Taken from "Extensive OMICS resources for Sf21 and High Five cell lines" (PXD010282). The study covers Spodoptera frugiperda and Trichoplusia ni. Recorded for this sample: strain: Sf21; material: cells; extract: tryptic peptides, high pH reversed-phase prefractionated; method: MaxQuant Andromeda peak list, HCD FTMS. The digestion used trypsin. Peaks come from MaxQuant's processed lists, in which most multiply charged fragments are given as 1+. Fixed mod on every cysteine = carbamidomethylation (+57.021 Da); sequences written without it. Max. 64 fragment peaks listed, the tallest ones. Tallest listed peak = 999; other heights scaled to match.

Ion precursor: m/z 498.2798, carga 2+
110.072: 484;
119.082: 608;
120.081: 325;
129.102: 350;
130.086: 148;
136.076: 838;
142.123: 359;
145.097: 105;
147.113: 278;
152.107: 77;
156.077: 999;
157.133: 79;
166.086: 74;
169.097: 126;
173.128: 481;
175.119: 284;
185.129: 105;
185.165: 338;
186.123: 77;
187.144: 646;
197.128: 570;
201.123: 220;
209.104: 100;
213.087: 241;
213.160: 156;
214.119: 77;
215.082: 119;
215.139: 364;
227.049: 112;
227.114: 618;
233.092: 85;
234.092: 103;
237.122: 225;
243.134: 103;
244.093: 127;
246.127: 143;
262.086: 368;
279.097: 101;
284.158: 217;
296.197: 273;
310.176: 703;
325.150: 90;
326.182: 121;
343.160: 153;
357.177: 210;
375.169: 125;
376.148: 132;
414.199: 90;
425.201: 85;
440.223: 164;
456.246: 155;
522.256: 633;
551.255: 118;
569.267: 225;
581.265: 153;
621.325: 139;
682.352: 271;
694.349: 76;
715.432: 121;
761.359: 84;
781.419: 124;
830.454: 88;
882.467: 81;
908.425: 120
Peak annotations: imm H (110.072), y1 (156.077), a2 (187.144), b2-H2O (197.128), y2-H2O (209.104), b2 (215.139), y2 (227.114), b3-H2O (296.197), ENV-H2O internal (325.150), y3 (326.182), ENV internal (343.160), IEN internal (357.177), ENVA internal (414.199), y4 (440.223), VIEN internal (456.246), y5-H2O (551.255), y5 (569.267), y6 (682.352), y7 (781.419), y8 (882.467)
Peptide call: ITVIENVAH (confident)
Mods: none
Molecular formula: C44H74N12O14
Monoisotopic mass: 994.5447 Da
Precursor error: +0.3 ppm
Intensity explained: 38%
From protein: Dynein axonemal assembly factor 1 homolog (LOC118272041, A0A9R0EM61)
Residues: 268-276
Peptide ends: one end was not made by the enzyme